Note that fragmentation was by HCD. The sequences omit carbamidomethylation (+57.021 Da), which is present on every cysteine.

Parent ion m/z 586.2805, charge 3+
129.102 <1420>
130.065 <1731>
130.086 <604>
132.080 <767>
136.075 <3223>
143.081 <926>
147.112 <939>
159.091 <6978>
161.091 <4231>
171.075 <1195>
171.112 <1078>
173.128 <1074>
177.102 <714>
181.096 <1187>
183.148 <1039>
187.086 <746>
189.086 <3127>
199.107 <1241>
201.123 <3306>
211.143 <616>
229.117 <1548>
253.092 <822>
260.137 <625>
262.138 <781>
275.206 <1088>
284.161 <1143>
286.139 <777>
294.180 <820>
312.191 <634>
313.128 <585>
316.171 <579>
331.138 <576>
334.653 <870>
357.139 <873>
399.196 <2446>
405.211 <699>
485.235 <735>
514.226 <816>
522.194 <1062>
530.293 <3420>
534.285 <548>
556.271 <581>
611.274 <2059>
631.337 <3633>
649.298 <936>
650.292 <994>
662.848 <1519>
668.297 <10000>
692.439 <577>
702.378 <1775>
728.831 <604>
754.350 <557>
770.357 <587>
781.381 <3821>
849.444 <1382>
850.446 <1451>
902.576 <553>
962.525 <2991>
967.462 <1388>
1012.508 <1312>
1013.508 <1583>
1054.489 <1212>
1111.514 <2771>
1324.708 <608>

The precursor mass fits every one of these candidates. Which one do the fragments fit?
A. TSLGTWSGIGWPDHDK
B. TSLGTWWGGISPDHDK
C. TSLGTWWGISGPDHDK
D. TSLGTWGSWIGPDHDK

Selected: D, TSLGTWGSWIGPDHDK. Match counts for b and y ions: 10 for A, 9 for B, 11 for C and 13 for D.

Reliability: confident, 99%
Peak annotations:
- 129.102: y(1)-H2O
- 130.086: y(1)-NH3
- 147.112: y(1)
- 159.091: W immonium
- 161.091: a(2)
- 171.075: b(2)-H2O
- 171.112: int(LG)
- 173.128: int(SL-CO)
- 189.086: b(2)
- 201.123: int(SL)
- 253.092: int(DH)
- 262.138: y(2)
- 284.161: b(3)-H2O
- 313.128: int(WGS-H2O)
- 331.138: int(WGS)
- 334.653: y(6)++
- 399.196: y(3)
- 514.226: y(4)
- 611.274: y(5)
- 649.298: y(11)++
- 650.292: y(6)-H2O
- 668.297: y(6)
- 781.381: y(7)
- 967.462: y(8)
- 1054.489: y(9)
- 1111.514: y(10)